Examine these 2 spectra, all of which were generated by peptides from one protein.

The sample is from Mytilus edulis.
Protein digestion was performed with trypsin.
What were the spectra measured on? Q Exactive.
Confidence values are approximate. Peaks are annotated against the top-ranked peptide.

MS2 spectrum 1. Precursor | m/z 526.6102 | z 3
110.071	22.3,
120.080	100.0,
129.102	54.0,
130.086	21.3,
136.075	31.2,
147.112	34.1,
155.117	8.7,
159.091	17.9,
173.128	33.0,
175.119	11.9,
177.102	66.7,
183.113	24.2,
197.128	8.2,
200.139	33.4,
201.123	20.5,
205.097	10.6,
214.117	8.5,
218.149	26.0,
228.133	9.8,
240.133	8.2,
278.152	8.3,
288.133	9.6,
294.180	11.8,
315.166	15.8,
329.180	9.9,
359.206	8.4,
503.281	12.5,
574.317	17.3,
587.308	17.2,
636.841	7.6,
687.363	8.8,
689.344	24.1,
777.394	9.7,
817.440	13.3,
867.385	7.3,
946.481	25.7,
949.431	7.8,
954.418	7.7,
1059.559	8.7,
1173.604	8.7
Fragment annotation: F immonium = 120.080, y1-H2O = 129.102, y1-NH3 = 130.086, y1 = 147.112, a2 = 177.102, y2-H2O = 200.139, y2-NH3 = 201.123, b2 = 205.097, internal VN = 214.117, y2 = 218.149, internal NI = 228.133, a3 = 278.152, b3-H2O = 288.133, internal TVN = 315.166, y3-H2O = 329.180, y5 = 503.281, y6 = 574.317, y11++ = 587.308, y12++ = 636.841, y13++ = 687.363, y7 = 689.344, y8 = 817.440, y9 = 946.481, y10 = 1059.559, y11 = 1173.604
Suggested sequence: GFTVNIEKDAGVEAK
ID confidence: 0.99
Alternative assignments: n/a

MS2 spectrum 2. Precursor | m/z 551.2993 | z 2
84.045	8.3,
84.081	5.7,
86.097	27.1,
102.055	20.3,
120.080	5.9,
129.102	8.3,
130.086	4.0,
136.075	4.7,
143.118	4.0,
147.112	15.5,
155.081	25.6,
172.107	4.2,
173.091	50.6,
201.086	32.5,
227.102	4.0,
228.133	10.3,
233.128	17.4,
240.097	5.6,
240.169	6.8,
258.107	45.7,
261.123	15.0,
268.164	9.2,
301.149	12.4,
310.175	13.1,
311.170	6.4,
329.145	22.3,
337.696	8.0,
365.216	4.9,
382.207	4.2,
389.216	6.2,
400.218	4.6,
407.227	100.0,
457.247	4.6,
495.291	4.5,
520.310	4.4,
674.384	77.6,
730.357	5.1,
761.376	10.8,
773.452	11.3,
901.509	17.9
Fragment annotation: E-H2O immonium = 84.045, K-NH3 immonium = 84.081, L/I immonium = 86.097, E immonium = 102.055, y1-H2O = 129.102, y1-NH3 = 130.086, Y immonium = 136.075, y1 = 147.112, internal PG = 155.081, a2 = 173.091, b2 = 201.086, internal GAV = 228.133, internal PY-CO = 233.128, b3-H2O = 240.097, b3 = 258.107, internal PY = 261.123, internal AVP = 268.164, a4 = 301.149, y2 = 310.175, b4 = 329.145, y6++ = 337.696, internal PGIP = 365.216, y3-H2O = 389.216, y3 = 407.227, y4 = 520.310, y6 = 674.384, y7 = 773.452, y9 = 901.509
Suggested sequence: AEGAVPGIPYK
ID confidence: 0.99
Alternative assignments: n/a

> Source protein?
proton-translocating NAD(P)(+) transhydrogenase (MEDL_67660, A0A8S3VMN0).

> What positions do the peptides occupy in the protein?
AEGAVPGIPYK (40-50), GFTVNIEKDAGVEAK (81-95).

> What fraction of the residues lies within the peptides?
4% coverage, from 26 of 665 residues.